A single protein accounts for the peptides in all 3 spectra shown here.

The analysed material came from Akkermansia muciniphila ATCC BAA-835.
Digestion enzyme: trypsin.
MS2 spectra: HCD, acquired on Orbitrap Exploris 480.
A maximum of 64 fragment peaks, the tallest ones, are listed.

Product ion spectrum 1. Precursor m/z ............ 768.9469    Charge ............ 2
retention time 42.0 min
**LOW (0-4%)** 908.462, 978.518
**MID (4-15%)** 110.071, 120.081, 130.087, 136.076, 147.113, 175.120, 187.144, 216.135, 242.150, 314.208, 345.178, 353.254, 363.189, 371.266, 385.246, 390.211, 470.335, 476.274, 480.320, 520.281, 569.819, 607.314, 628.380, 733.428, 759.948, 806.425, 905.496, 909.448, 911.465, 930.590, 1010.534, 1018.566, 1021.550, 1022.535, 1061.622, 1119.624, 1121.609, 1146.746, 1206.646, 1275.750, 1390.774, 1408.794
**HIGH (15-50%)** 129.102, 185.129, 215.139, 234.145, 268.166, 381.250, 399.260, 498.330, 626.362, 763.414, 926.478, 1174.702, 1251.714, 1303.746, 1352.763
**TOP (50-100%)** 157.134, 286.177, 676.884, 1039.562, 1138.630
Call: AITLVIYRMLESK - secure
Annotation:
147.113,y1
234.145,y2
363.189,y3
476.274,y4
607.314,y5
763.414,y6
926.478,y7
1039.562,y8
520.281,y8^2
1138.630,y9
569.819,y9^2
1251.714,y10
626.362,y10^2
1352.763,y11
676.884,y11^2
733.428,y12^2
185.129,b2
286.177,b3
399.260,b4
498.330,b5
1061.622,b9
1174.702,b10
1303.746,b11
1390.774,b12
129.102,y1-H2O
130.087,y1-NH3
216.135,y2-H2O
345.178,y3-H2O
908.462,y7-H2O
909.448,y7-NH3
1021.550,y8-H2O
1022.535,y8-NH3
1121.609,y9-NH3
268.166,b3-H2O
381.250,b4-H2O
480.320,b5-H2O
157.134,a2
371.266,a4
470.335,a5
1275.750,a11
187.144,int(IT-CO)
215.139,int(IT)
314.208,int(TLV)
136.076,immonium Y

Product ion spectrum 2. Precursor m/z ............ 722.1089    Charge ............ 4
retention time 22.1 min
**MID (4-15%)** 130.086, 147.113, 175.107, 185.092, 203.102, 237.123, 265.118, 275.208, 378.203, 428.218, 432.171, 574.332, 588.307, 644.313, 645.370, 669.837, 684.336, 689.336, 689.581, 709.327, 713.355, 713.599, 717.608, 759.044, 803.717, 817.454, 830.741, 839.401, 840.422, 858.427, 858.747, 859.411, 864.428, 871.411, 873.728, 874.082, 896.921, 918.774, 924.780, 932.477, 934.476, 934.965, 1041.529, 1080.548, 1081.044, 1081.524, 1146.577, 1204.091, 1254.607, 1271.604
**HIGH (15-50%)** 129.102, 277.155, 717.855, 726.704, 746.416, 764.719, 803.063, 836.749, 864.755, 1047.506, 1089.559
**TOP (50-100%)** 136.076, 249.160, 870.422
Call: LYTTDNPNVLRMEYKDDATAGNGAKK - secure
Annotation:
147.113,y1
275.208,y2
574.332,y6
645.370,y7
746.416,y8
817.454,y9
932.477,y10
1047.506,y11
588.307,y12^2
669.837,y13^2
934.476,y17^2
1089.559,y20^2
726.704,y20^3
1146.577,y21^2
764.719,y21^3
1204.091,y22^2
803.063,y22^3
1254.607,y23^2
836.749,y23^3
870.422,y24^3
924.780,y25^3
277.155,b2
378.203,b3
129.102,y1-H2O
130.086,y1-NH3
1080.548,y20-H2O^2
1081.044,y20-NH3^2
249.160,a2
717.608,p-H2O^4
717.855,p-NH3^4
175.107,int(TT-CO)
185.092,int(TT-H2O)
203.102,int(TT)
237.123,int(YT-CO)
265.118,int(YT)
432.171,int(TTDN)
136.076,immonium Y

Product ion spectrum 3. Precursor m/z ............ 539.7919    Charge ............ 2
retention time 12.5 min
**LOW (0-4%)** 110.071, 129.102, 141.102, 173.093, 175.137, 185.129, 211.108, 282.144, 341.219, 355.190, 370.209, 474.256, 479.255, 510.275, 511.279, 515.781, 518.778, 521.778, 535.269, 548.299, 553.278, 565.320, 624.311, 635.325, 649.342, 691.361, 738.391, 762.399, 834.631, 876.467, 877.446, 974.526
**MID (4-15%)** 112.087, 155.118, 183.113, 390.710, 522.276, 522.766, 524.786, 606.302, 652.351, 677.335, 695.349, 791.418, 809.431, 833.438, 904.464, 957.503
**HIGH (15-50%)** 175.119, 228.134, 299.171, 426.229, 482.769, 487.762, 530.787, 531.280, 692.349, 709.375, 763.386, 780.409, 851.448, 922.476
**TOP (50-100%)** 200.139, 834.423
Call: NIAAGSFSRR - secure
Annotation:
175.119,y1
565.320,y4
652.351,y5
709.375,y6
355.190,y6^2
780.409,y7
390.710,y7^2
851.448,y8
426.229,y8^2
482.769,y9^2
228.134,b2
299.171,b3
370.209,b4
904.464,b9
548.299,y4-NH3
635.325,y5-NH3
691.361,y6-H2O
692.349,y6-NH3
762.399,y7-H2O
763.386,y7-NH3
833.438,y8-H2O
834.423,y8-NH3
474.256,y9-NH3^2
211.108,b2-NH3
282.144,b3-NH3
200.139,a2
876.467,a9
530.787,p-H2O^2
531.280,p-NH3^2
185.129,int(IA)
112.087,immonium R-NH3

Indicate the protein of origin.
Phosphoribosylaminoimidazole-succinocarboxamide synthase (purC, B2UP00).

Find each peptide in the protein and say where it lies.
LYTTDNPNVLRMEYKDDATAGNGAKK (12-37), AITLVIYRMLESK (49-61), NIAAGSFSRR (92-101).

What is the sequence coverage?
Covered: 49 of 236 residues = 21%.